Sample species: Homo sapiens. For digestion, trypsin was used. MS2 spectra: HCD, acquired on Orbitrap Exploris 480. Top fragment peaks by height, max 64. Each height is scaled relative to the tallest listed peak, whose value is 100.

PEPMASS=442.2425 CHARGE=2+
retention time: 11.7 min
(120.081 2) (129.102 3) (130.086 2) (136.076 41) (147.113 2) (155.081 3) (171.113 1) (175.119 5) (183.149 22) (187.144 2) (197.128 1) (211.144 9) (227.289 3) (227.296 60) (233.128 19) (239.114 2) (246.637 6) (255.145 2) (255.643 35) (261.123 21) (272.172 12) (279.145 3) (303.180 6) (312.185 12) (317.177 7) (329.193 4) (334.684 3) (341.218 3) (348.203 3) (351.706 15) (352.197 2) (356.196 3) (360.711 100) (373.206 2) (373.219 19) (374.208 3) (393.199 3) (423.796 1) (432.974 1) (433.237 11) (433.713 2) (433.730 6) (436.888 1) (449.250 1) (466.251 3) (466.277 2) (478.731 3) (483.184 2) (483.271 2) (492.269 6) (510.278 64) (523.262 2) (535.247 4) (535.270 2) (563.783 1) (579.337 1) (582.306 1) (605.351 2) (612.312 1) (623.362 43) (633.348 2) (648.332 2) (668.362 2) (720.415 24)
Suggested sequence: YPIHTPR
Match confidence: secure, 99%
Mods: none
Molecular formula: C41H62N12O10
Theoretical neutral mass: 882.4712 Da
Cleavages seen: 6 of 6
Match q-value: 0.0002
From protein: Aggrecan core protein (ACAN, P16112)
Protein's organism: Homo sapiens
Ions assigned: {"imm(Y)": 136.076, "y1": 175.119, "internal PI-CO": 183.149, "internal PI": 211.144, "a2": 233.128, "internal HT": 239.114, "y4-H2O^2": 246.637, "y2-NH3": 255.145, "y4^2": 255.643, "b2": 261.123, "y2": 272.172, "y5-H2O^2": 303.180, "y5^2": 312.185, "internal PIH": 348.203, "y6-H2O^2": 351.706, "y6-NH3^2": 352.197, "b3-H2O": 356.196, "y6^2": 360.711, "y3": 373.219, "b3": 374.208, "precursor-H2O^2": 433.237, "precursor-NH3^2": 433.730, "internal PIHT": 449.250, "y4-H2O": 492.269, "y4": 510.278, "y5-H2O": 605.351, "b5": 612.312, "y5": 623.362, "y6": 720.415}